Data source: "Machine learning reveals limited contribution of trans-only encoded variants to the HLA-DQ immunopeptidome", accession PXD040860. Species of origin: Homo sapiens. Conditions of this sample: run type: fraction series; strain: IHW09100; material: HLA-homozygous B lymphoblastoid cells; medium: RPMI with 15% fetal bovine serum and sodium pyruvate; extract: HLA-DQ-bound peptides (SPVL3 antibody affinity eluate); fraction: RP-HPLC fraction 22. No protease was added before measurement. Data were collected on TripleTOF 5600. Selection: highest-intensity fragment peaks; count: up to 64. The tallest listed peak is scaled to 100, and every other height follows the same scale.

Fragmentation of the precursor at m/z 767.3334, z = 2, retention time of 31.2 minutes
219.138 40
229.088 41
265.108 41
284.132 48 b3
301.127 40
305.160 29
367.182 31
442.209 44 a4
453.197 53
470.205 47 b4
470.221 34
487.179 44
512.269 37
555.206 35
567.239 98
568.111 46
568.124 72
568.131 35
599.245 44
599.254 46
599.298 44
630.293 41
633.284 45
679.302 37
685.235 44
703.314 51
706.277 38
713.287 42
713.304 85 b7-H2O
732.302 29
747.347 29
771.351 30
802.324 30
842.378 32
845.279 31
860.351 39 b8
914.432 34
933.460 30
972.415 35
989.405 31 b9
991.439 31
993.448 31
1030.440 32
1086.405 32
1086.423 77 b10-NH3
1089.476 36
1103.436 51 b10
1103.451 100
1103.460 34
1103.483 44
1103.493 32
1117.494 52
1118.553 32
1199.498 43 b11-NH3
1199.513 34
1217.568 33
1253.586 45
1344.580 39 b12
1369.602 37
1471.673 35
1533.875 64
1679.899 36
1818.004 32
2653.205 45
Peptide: GPEWGGFEENIQGGG (90%)
Theoretical neutral mass: 1532.6532 Da; Precursor error: -0.6 ppm; Bonds covered: 6 of 14; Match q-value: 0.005; Source protein: Protein YIPF3 (YIPF3, Q9GZM5); Species: Homo sapiens; Residues the ladder does not order: G1-E3, G5-E8, I11-Q12